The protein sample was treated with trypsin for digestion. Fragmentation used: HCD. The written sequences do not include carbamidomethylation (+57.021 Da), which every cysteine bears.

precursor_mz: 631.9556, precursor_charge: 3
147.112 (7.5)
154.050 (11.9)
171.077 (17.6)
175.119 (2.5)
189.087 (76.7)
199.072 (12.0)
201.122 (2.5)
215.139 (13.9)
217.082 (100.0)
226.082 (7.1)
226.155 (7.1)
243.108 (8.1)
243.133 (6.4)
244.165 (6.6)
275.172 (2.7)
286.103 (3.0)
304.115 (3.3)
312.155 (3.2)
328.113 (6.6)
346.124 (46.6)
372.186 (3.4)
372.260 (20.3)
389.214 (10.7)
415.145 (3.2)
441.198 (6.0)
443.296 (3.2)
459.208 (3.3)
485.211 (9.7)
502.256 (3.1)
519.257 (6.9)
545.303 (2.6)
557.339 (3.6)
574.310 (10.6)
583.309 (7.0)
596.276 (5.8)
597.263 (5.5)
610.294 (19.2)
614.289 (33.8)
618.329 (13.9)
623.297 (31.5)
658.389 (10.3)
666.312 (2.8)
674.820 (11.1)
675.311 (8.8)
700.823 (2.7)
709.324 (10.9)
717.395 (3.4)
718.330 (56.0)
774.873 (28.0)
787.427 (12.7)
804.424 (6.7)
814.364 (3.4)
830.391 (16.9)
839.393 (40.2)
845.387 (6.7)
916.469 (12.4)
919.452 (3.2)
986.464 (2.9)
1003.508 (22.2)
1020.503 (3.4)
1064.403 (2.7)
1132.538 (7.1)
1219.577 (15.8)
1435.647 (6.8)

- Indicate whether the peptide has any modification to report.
  No, there is none to report.

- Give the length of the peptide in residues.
  A total of 17 residues.

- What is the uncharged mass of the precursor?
  Take the m/z, subtract 1.00728, multiply what remains by 3, and you get 1892.845 Da.

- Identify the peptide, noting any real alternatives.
  SEEISESESEETNAPKK
Match probability: 0.95

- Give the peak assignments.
  147.112 y1+, 189.087 a2+, 199.072 b2-H2O+, 201.122 int(IS), 215.139 int(EI-CO), 217.082 b2+, 226.155 int(PK), 243.133 int(EI), 286.103 int(SES-H2O), 304.115 int(SES), 328.113 b3-H2O+, 346.124 b3+, 372.260 y3+, 441.198 b4-H2O+, 443.296 y4+, 459.208 b4+, 502.256 y9++, 557.339 y5+, 610.294 y11++, 658.389 y6+, 674.820 y12++, 709.324 y13-H2O++, 718.330 y13++, 774.873 y14++, 787.427 y7+, 830.391 y15-H2O++, 839.393 y15++, 916.469 y8+, 1003.508 y9+, 1132.538 y10+, 1219.577 y11+, 1435.647 y13+